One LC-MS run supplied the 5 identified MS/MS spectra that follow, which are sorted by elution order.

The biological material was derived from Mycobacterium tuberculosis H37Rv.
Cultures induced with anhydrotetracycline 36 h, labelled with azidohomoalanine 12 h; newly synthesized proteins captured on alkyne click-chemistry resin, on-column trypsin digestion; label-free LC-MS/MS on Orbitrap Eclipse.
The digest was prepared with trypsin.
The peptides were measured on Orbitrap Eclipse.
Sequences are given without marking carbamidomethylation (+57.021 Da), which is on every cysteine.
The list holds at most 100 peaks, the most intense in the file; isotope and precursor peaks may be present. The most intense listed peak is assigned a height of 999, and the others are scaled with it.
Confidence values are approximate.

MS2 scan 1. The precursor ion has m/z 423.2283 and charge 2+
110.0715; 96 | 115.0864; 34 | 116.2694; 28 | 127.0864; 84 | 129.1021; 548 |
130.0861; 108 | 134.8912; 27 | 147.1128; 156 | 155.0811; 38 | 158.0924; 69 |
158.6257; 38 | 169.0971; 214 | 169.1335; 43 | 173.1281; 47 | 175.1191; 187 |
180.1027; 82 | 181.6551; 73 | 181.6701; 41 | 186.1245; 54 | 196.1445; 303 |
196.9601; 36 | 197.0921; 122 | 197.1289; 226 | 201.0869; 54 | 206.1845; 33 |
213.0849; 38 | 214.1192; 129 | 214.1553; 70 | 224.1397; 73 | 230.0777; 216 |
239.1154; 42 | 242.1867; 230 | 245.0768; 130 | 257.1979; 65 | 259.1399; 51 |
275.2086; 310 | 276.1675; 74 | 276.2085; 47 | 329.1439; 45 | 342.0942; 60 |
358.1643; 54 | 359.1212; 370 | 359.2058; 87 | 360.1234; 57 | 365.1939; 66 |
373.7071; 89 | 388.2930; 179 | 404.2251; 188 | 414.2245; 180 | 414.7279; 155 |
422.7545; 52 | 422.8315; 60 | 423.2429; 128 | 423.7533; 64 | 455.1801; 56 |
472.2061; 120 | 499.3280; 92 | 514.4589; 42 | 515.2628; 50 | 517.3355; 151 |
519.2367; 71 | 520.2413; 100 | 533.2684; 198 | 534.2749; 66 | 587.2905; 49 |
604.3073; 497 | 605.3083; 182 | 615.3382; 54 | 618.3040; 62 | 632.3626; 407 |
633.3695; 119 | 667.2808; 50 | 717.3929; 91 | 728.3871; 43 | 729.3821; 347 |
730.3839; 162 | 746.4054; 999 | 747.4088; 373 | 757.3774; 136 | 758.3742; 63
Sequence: QLAEQTR
Confidence: confident
Peak assignments: 175.1191 [y(1)] | 276.1675 [y(2)] | 404.2251 [y(3)] | 533.2684 [y(4)] | 604.3073 [y(5)] | 717.3929 [y(6)] | 158.0924 [y(1)-NH3] | 259.1399 [y(2)-NH3] | 515.2628 [y(4)-H2O] | 224.1397 [b(2)-H2O] | 214.1553 [a(2)] | 414.2245 [parent-H2O(2+)] | 414.7279 [parent-H2O(2+)+i] | 534.2749 [y(4)+i] | 605.3083 [y(5)+i]

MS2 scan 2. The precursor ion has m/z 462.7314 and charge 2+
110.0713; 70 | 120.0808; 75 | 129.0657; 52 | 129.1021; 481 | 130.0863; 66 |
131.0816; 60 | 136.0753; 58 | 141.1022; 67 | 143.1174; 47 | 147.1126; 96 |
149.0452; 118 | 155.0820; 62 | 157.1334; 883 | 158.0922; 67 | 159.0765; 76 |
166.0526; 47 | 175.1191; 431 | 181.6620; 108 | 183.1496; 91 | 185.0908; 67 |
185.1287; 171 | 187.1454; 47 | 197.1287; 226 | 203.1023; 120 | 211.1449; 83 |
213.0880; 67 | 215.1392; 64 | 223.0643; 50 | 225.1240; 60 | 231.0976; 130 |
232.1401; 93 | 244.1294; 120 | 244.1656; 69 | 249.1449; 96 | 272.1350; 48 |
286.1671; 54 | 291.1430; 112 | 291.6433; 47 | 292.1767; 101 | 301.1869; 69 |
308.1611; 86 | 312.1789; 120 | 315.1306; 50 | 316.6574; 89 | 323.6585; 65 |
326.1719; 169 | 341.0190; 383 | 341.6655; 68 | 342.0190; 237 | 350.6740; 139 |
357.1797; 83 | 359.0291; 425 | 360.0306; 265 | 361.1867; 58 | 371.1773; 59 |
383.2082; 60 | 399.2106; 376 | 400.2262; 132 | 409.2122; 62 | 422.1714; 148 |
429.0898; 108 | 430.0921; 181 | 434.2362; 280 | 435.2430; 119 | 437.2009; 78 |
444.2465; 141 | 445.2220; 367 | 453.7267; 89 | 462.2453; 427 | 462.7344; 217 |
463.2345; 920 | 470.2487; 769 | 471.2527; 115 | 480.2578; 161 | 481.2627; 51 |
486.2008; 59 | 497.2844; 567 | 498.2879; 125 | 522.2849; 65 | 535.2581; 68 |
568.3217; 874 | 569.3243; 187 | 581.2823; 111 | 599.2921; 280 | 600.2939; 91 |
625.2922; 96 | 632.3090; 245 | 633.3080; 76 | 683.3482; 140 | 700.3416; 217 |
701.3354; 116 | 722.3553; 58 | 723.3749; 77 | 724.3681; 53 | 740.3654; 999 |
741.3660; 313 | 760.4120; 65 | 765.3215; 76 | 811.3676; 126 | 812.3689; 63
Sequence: (pyro)-QLTEASHR
Confidence: confident
Peak assignments: 175.1191 [y(1)] | 312.1789 [y(2)] | 399.2106 [y(3)] | 470.2487 [y(4)] | 599.2921 [y(5)] | 700.3416 [y(6)] | 350.6740 [y(6)(2+)] | 225.1240 [b(2)] | 326.1719 [b(3)] | 158.0922 [y(1)-NH3] | 581.2823 [y(5)-H2O] | 291.1430 [y(5)-H2O(2+)] | 341.6655 [y(6)-H2O(2+)] | 308.1611 [b(3)-H2O] | 437.2009 [b(4)-H2O] | 197.1287 [a(2)] | 453.7267 [parent-H2O(2+)] | 462.7344 [parent(2+)] | 110.0713 [imm. H] | 291.6433 [y(5)-H2O(2+)+i] | 471.2527 [y(4)+i] | 600.2939 [y(5)+i]
Likely co-fragmented peptide: ALGDAPPQR, charge 2, m/z 462.75; its peaks: 185.1287 [b(2)] | 357.1797 [b(4)] | 497.2844 [y(4)] | 568.3217 [y(5)] | 683.3482 [y(6)]

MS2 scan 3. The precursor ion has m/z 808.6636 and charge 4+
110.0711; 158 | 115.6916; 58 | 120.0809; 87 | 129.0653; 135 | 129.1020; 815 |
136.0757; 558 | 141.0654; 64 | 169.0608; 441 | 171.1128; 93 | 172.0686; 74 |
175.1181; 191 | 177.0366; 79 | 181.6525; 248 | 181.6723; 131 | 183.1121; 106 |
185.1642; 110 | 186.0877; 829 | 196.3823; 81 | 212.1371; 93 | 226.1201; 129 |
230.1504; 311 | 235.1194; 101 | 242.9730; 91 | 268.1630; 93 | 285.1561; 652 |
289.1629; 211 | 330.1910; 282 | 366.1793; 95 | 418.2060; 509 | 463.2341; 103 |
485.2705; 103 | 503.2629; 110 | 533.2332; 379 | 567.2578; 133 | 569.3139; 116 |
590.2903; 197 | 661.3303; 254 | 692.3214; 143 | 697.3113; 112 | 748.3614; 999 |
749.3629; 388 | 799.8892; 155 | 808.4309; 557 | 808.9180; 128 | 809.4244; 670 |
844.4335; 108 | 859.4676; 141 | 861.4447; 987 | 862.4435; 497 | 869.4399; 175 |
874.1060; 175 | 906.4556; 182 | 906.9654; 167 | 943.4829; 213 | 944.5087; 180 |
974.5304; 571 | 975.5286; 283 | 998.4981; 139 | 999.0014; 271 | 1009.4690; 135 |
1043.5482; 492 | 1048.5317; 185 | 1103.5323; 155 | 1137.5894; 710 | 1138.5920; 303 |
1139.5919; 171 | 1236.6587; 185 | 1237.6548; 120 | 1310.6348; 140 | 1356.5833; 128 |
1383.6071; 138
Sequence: GQVVTKPGTTTPHTEFEGQVYILSKDEGGR
Confidence: probable
Peak assignments: 175.1181 [y(1)] | 289.1629 [y(3)] | 418.2060 [y(4)] | 533.2332 [y(5)] | 661.3303 [y(6)] | 748.3614 [y(7)] | 861.4447 [y(8)] | 974.5304 [y(9)] | 1137.5894 [y(10)] | 1236.6587 [y(11)] | 186.0877 [b(2)] | 285.1561 [b(3)] | 485.2705 [b(5)] | 998.4981 [b(19)(2+)] | 169.0608 [b(2)-NH3] | 230.1504 [internal-TK] | 235.1194 [internal-PH] | 110.0711 [imm. H] | 120.0809 [imm. F] | 136.0757 [imm. Y] | 749.3629 [y(7)+i] | 862.4435 [y(8)+i] | 975.5286 [y(9)+i] | 999.0014 [b(19)(2+)+i] | 1138.5920 [y(10)+i] | 1139.5919 [y(10)+2i] | 1237.6548 [y(11)+i]

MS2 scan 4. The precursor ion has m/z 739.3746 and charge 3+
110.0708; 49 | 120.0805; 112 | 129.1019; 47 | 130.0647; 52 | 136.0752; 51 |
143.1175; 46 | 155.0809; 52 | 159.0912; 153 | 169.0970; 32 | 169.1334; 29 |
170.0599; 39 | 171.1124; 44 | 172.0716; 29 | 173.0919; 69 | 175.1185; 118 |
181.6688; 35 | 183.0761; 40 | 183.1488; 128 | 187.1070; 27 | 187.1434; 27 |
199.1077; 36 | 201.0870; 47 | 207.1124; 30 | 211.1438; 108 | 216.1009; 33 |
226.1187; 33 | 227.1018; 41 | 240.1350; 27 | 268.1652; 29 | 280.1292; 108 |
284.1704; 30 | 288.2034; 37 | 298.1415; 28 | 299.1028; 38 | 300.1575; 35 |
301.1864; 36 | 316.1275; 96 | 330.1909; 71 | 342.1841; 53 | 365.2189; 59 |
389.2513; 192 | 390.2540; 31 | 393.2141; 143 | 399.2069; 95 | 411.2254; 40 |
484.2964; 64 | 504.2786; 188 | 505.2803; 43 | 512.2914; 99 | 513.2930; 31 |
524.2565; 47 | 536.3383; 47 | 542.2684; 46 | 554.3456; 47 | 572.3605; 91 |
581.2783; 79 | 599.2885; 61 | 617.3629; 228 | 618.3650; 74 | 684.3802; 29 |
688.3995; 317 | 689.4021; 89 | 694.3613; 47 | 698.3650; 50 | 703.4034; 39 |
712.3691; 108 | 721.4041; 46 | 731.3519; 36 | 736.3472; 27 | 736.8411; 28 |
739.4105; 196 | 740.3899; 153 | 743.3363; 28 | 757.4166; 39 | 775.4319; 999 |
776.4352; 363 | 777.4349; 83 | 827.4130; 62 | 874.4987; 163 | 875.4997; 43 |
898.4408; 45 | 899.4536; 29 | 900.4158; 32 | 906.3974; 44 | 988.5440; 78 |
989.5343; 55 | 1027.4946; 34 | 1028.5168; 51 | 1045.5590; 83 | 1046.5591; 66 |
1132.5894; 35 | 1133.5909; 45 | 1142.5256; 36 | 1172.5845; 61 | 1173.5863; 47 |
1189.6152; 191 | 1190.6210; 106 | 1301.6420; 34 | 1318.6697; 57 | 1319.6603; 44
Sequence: EAPLMGIWEGSGNVSALDTLR
Confidence: confident
Peak assignments: 175.1185 [y(1)] | 288.2034 [y(2)] | 389.2513 [y(3)] | 504.2786 [y(4)] | 617.3629 [y(5)] | 688.3995 [y(6)] | 775.4319 [y(7)] | 874.4987 [y(8)] | 988.5440 [y(9)] | 1045.5590 [y(10)] | 1132.5894 [y(11)] | 1189.6152 [y(12)] | 1318.6697 [y(13)] | 201.0870 [b(2)] | 298.1415 [b(3)] | 411.2254 [b(4)] | 542.2684 [b(5)] | 599.2885 [b(6)] | 712.3691 [b(7)] | 898.4408 [b(8)] | 1027.4946 [b(9)] | 757.4166 [y(7)-H2O] | 1172.5845 [y(12)-NH3] | 1301.6420 [y(13)-NH3] | 183.0761 [b(2)-H2O] | 280.1292 [b(3)-H2O] | 393.2141 [b(4)-H2O] | 524.2565 [b(5)-H2O] | 581.2783 [b(6)-H2O] | 694.3613 [b(7)-H2O] | 173.0919 [a(2)] | 684.3802 [a(7)] | 143.1175 [internal-GI-CO] | 169.0970 [internal-AP] | 171.1124 [internal-GI] | 172.0716 [internal-GN] | 183.1488 [internal-PL-CO] | 187.1070 [internal-VS] | 211.1438 [internal-PL] | 300.1575 [internal-ALD] | 316.1275 [internal-WE] | 342.1841 [internal-PLM] | 399.2069 [internal-PLMG] | 512.2914 [internal-PLMGI] | 159.0912 [imm. W] | 390.2540 [y(3)+i] | 505.2803 [y(4)+i] | 513.2930 [internal-PLMGI+i] | 618.3650 [y(5)+i] | 689.4021 [y(6)+i] | 776.4352 [y(7)+i] | 777.4349 [y(7)+2i] | 875.4997 [y(8)+i] | 1046.5591 [y(10)+i] | 1133.5909 [y(11)+i] | 1173.5863 [y(12)-NH3+i] | 1190.6210 [y(12)+i]

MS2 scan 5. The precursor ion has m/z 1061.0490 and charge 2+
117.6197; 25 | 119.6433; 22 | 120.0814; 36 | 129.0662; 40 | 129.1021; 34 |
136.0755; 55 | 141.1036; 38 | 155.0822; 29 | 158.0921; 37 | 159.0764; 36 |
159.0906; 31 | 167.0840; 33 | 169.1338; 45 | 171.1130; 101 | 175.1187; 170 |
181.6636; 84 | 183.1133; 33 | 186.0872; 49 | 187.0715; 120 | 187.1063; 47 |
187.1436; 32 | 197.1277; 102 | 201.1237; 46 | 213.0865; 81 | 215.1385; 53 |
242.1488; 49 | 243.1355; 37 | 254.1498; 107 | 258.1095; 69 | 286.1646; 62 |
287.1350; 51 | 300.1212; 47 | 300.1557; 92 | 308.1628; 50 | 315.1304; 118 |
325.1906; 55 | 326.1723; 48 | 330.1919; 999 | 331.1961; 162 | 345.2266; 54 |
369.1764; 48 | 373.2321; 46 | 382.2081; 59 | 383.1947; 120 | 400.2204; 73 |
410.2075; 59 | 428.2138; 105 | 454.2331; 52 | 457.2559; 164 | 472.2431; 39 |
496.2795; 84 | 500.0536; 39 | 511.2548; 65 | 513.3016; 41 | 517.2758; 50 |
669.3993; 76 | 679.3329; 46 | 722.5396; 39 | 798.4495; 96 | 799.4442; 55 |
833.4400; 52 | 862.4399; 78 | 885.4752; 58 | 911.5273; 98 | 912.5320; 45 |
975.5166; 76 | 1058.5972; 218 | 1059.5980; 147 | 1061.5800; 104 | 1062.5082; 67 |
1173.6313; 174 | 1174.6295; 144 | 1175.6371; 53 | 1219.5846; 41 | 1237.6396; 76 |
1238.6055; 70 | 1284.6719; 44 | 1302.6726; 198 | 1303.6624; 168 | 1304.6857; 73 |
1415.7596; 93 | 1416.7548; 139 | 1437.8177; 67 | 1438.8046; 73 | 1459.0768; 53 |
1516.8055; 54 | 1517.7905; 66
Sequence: IGAGELTLEDFLEQM(ox)LAVR
Confidence: probable
Peak assignments: 175.1187 [y(1)] | 345.2266 [y(3)] | 862.4399 [y(7)] | 975.5166 [y(8)] | 1237.6396 [y(10)] | 171.1130 [b(2)] | 242.1488 [b(3)] | 428.2138 [b(5)] | 158.0921 [y(1)-NH3] | 669.3993 [y(6)-CH4SO] | 798.4495 [y(7)-CH4SO] | 911.5273 [y(8)-CH4SO] | 1058.5972 [y(9)-CH4SO] | 1173.6313 [y(10)-CH4SO] | 1302.6726 [y(11)-CH4SO] | 1415.7596 [y(12)-CH4SO] | 1516.8055 [y(13)-CH4SO] | 410.2075 [b(5)-H2O] | 400.2204 [a(5)] | 120.0814 [imm. F] | 912.5320 [y(8)-CH4SO+i] | 1059.5980 [y(9)-CH4SO+i] | 1174.6295 [y(10)-CH4SO+i] | 1175.6371 [y(10)-CH4SO+2i] | 1416.7548 [y(12)-CH4SO+i]